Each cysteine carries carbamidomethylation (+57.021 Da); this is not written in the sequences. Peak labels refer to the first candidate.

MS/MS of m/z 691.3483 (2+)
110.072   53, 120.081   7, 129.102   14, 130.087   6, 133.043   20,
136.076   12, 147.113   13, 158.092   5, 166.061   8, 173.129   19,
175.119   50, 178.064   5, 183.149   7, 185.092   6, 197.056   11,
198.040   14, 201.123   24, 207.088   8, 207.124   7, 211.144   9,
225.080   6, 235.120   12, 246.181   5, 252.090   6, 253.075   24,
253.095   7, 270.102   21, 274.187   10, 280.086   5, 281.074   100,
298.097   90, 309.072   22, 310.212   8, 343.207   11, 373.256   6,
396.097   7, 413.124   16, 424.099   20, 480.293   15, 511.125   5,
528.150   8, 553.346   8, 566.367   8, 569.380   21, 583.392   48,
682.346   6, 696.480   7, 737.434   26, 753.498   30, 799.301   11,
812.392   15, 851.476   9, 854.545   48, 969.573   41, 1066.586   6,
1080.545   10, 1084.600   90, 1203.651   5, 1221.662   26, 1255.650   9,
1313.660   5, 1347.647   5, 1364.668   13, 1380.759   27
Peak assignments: 175.119 is y1 +R, 274.187 is y2 +V, 373.256 is y3 +V, 583.392 is y5 +PL, 696.480 is y6 +L, 753.498 is y7 +G, 854.545 is y8 +T, 969.573 is y9 +D, 1084.600 is y10 +D, 1221.662 is y11 +H, 298.097 is b2 +CH, 413.124 is b3 +D, 528.150 is b4 +D, 799.301 is b7 +TGL, 158.092 is y1-17, 566.367 is y5-17, 1066.586 is y10-18, 1203.651 is y11-18, 280.086 is b2-18, 133.043 is a1, 270.102 is a2, 682.346 is precursor-18^2, 183.149 is internal LP-28, 211.144 is internal LP, 253.095 is internal HD, 310.212 is internal PLV, 110.072 is immonium H
Best hit: CHDDTGLPLVVR - 99%
Elemental formula: C58H96N18O19S
Monoisotopic mass: 1380.6820 Da
Precursor error: +0.0 ppm
Share of listed intensity explained: 55%
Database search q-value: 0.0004
Observed mass: 1380.682 Da

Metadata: Organisms in this study: Spodoptera frugiperda and Trichoplusia ni. The sample: strain: Sf21; material: cells; extract: tryptic peptides, high pH reversed-phase prefractionated; method: MaxQuant Andromeda peak list, HCD FTMS. Digest: trypsin. The software merged each recognised isotope cluster into one peak at charge 1.